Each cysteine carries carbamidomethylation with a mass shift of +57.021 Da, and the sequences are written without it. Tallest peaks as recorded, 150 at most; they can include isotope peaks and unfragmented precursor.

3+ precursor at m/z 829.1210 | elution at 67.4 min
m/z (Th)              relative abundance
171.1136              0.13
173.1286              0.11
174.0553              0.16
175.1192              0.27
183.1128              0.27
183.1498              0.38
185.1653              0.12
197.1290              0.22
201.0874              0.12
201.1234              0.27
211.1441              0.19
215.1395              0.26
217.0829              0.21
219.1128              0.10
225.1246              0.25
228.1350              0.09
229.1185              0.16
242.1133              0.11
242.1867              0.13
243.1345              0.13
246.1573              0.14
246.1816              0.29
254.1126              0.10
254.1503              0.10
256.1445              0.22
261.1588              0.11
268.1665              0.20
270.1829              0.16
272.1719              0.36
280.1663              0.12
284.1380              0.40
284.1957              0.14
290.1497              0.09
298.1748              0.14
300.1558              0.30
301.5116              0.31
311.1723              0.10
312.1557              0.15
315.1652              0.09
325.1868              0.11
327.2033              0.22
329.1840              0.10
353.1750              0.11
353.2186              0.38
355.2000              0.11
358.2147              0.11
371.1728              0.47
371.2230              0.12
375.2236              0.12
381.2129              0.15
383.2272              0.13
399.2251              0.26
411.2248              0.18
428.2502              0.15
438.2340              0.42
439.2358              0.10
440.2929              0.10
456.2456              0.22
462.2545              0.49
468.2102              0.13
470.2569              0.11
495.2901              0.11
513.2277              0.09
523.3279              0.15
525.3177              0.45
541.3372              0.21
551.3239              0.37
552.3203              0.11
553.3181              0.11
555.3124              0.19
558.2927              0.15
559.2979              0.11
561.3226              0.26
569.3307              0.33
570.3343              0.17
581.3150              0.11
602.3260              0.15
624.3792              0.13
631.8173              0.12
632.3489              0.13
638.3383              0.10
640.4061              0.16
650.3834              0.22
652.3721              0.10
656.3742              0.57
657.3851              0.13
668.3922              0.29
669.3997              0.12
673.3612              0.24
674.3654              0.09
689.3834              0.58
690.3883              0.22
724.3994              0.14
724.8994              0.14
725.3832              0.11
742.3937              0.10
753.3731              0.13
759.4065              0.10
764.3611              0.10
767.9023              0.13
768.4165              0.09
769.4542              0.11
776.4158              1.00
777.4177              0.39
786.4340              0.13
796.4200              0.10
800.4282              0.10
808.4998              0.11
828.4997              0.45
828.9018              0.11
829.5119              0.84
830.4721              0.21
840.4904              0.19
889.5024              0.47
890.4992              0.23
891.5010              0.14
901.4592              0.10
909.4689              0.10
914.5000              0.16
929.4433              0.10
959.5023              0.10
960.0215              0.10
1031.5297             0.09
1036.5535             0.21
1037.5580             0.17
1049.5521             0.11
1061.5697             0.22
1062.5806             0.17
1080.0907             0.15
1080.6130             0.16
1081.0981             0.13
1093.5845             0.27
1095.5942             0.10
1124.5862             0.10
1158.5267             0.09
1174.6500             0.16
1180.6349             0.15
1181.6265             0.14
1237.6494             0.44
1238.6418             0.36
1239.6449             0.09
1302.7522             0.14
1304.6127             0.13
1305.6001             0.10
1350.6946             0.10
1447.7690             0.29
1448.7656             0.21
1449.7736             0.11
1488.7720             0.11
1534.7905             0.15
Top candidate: ELGVGIVPWSPLGSGFLSGAVSEVK (99%)
Chemical formula: C115H181N27O34
Theoretical neutral mass: 2484.3264 Da
Precursor mass error: +5.9 ppm
Matched intensity: 44%
Residues whose order the peaks leave open: E1-L2, P8-W9, P11-L12, V24-K25
Marked peaks:
* 776.4158 = y8+
* 689.3834 = y7+
* 462.2545 = y4+
* 371.1728 = int PWS
* 889.5024 = y9+
* 1237.6494 = y13+
* 438.2340 = b5-H2O+
* 777.4177 = y8+ isotope
* 551.3239 = b6-H2O+
* 569.3307 = b6+
* 300.1558 = b3+
* 246.1816 = y2+
* 1447.7690 = y15+
* 668.3922 = b7+
* 1093.5845 = y11+
* 561.3226 = y5+
* 215.1395 = a2+
* 399.2251 = b4+
* 225.1246 = b2-H2O+
* 890.4992 = y9+ isotope
* 327.2033 = int LGVG
* 650.3834 = b7-H2O+
* 690.3883 = y7+ isotope
* 456.2456 = b5+
* 1448.7656 = y15+ isotope
* 1036.5535 = y10+
* 541.3372 = a6+
* 268.1665 = int PLG
* 1037.5580 = y10+ isotope
* 570.3343 = b6+ isotope
* 270.1829 = int LGV
* 640.4061 = a7+
* 428.2502 = a5+
* 1534.7905 = y16+
* 1180.6349 = y12+
* 381.2129 = b4-H2O+
* 891.5010 = y9+ 2nd isotope
* 724.8994 = y15++ isotope
* 724.3994 = y15++
* 298.1748 = int SPL
* 767.9023 = y16++
* 243.1345 = b2+
* 632.3489 = y6+
* 669.3997 = b7+ isotope
* 280.1663 = int SPL-H2O
* 375.2236 = y3+
* 1449.7736 = y15+ 2nd isotope
* 355.2000 = int SPLG
* 439.2358 = b5-H2O+ isotope
* 909.4689 = y18++
* 759.4065 = y16-NH3++
* 228.1350 = int GAV
* 315.1652 = int LGSG
Probable second peptide in the scan: VTQPVDVFIADKLFQLASTAAPR, charge 3, m/z 829.80; its peaks: y1+ 175.1192, b2+ 201.1234, y2+ 272.1719, b3+ 329.1840, y6+ 602.3260, y7+ 673.3612, y9+ 914.5000, y10+ 1061.5697, y12+ 1302.7522

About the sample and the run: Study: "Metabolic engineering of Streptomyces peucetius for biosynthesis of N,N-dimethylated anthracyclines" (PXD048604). The sample material stems from Streptomyces peucetius subsp. caesius. Proteins were cut into peptides with trypsin. Mass spectrometer Q Exactive HF, fragmentation HCD.